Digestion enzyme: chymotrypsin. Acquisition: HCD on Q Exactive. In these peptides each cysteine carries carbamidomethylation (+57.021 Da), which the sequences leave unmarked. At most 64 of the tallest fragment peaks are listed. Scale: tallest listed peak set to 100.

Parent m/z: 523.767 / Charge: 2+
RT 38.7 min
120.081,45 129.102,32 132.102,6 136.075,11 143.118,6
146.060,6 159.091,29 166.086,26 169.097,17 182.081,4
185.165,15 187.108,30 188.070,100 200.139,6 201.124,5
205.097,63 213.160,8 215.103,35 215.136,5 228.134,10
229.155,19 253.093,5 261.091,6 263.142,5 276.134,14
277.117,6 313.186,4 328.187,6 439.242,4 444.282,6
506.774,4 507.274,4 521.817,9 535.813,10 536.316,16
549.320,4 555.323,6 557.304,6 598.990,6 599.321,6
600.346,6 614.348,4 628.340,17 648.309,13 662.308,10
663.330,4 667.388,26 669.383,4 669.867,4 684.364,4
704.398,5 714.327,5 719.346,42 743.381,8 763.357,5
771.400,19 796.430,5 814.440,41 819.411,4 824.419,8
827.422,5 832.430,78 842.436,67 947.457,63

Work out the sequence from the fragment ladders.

Precursor m/z 523.767 at 2+ works out to 1045.519 Da neutral mass.

From a start of water plus a proton (19.018), the y ions read from the C-terminal end:
y1 205.097: +186.079 = W
y2 276.134: +71.037 = A
y(n) 648.309: +372.175 = possibly W + W
y(n) 719.346: +71.037 = A
y(n) 832.430: +113.084 = L/I
y(n) 947.457: +115.027 = D
Remaining mass between the last y ion and MH+: 99.07 = V

Series: b; read from: N-terminus; start: a proton (1.007):
b2 215.103: +214.096 = a gap that may be D + V (this step gives no order)
b3 328.187: +113.084 = L/I
b5 555.323: +227.136 = a gap that may be A + R, or L/I + N, or Q + V (this step gives no order)
b6 684.364: +129.041 = E
b7 771.400: +87.036 = S
b8 842.436: +71.036 = A
Mass difference, last b ion to MH+ minus H2O: 186.08 = W

Between the cleavages of b 555.323 and y 648.309, by the precursor mass: 156.10 = R

The matching peptide is VDLARESAW; 1045.519 Da is its calculated mass. The ladders do not distinguish L from I.

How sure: almost certain, 99%
What each peak is:
- 832.430: y7
- 842.436: b8
- 205.097: y1
- 947.457: y8
- 719.346: y6
- 814.440: a8
- 215.103: b2
- 187.108: a2
- 159.091: immonium W
- 771.400: b7
- 276.134: y2
- 648.309: y5
- 824.419: b8-H2O
- 555.323: b5
- 328.187: b3
- 684.364: b6